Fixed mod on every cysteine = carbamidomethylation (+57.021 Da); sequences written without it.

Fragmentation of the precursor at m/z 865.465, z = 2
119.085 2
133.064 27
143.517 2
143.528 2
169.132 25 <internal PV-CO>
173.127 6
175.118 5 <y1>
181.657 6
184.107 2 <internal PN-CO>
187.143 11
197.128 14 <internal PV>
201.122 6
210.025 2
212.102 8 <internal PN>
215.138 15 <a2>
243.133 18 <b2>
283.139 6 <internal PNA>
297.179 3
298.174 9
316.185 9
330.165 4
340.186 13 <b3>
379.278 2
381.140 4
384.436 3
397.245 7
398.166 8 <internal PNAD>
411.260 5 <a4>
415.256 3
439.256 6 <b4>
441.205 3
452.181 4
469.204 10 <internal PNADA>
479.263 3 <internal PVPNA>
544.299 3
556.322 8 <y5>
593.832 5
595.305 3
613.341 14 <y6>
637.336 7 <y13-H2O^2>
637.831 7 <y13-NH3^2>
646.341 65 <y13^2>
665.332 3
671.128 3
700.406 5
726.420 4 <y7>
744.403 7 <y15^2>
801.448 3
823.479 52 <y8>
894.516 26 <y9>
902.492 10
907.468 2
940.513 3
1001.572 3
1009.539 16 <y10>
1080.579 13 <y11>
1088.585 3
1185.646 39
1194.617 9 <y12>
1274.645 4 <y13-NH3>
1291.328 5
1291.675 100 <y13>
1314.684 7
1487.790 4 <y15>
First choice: LEPVPNADAPLGPGQVR - 99%
Formula: C76H124N22O24
Monoisotopic mass: 1728.9159 Da
Intensity explained: 69%
Source protein: Mycoketide-CoA synthase (pks12, I6XD69)
Location: 1373-1389
Measured neutral mass: 1728.915 Da
Order not shown by the fragments: L1-E2, P13-V16
Looks chimeric with: TITVEPSVTTGPIAGSAK [z=2] - 316.185 is b3, 415.256 is b4, 544.299 is b5, 801.448 is y9, 902.492 is y10, 1185.646 is y13, 1314.684 is y14

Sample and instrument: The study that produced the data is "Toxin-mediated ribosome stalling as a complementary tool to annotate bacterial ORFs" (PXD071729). The sample was prepared from Mycobacterium tuberculosis H37Rv. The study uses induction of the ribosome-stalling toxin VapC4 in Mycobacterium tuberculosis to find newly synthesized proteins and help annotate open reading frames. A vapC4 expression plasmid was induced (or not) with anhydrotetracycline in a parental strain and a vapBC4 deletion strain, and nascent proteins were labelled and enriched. Peptides were generated by digestion with trypsin. Instrument of acquisition: Orbitrap Eclipse.